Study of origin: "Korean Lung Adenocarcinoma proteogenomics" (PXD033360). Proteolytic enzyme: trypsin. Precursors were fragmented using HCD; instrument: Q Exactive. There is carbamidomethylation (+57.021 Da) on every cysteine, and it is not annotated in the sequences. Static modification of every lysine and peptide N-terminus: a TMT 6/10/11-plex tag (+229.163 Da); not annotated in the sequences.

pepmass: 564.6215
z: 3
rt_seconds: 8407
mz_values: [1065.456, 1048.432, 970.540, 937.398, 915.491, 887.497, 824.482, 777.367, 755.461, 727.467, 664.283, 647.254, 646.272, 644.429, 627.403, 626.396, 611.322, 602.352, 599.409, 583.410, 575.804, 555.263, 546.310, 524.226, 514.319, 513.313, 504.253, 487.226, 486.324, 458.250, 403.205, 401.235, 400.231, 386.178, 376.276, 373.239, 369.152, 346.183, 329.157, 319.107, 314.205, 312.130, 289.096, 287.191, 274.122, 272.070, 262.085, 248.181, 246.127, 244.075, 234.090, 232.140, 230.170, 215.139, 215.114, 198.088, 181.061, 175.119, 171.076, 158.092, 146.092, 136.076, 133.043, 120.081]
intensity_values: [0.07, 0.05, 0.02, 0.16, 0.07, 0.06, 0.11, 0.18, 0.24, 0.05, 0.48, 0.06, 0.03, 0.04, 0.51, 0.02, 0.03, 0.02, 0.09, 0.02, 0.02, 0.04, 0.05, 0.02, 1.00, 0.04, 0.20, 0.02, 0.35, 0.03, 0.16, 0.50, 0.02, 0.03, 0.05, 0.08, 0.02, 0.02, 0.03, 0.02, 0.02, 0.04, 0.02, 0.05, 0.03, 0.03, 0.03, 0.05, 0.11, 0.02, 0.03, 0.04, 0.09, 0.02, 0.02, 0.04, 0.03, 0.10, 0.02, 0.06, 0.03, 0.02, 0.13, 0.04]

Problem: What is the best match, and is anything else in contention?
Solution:
1) GNLLQCICTGNGR (almost certain, 99%)

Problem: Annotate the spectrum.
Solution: [(133.043, "imm C(cam)"), (158.092, "y1-17"), (175.119, "y1"), (215.114, "y2-17"), (230.170, "whole tag"), (232.140, "y2"), (234.090, "internal CT-28"), (244.075, "internal CT-18"), (246.127, "internal CI-28"), (262.085, "internal CT"), (274.122, "internal CI"), (287.191, "b1"), (289.096, "internal QC"), (319.107, "internal CTG"), (329.157, "y3-17"), (346.183, "y3"), (373.239, "a2"), (386.178, "y4-17"), (401.235, "b2"), (403.205, "y4"), (486.324, "a3"), (487.226, "y5-17"), (504.253, "y5"), (514.319, "b3"), (524.226, "y9-18^2+"), (599.409, "a4"), (627.403, "b4"), (646.272, "y6-18"), (647.254, "y6-17"), (664.283, "y6"), (727.467, "a5"), (755.461, "b5"), (777.367, "y7"), (887.497, "a6"), (915.491, "b6"), (937.398, "y8"), (1048.432, "y9-17"), (1065.456, "y9")]